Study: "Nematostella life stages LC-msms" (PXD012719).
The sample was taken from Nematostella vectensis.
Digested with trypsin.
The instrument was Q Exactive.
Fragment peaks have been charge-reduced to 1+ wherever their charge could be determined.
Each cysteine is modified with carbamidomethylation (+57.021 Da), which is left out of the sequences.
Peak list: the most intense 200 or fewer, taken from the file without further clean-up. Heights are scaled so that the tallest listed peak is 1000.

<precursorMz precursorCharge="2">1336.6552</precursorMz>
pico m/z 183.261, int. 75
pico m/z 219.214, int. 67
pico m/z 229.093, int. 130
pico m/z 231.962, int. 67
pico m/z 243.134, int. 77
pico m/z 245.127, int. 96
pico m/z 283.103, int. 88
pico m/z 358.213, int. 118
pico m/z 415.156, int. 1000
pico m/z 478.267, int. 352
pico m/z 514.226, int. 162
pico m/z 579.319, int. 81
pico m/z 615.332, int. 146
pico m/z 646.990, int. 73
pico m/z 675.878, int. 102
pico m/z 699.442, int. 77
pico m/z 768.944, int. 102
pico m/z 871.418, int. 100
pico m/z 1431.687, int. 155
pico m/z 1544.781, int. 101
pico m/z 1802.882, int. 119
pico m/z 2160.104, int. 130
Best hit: (carb)-NAADVPFLWAISTLQMYETPFSK 0.40; or other 0.60
Peak annotations: y4+ (478.267), y5+ (579.319), y12+ (1431.687), y13+ (1544.781), b2+ (229.093), b4+ (415.156), b5+ (514.226), b8+ (871.418), b3-NH3+ (283.103), internal PF (245.127), internal PFL (358.213), internal PFLWA (615.332)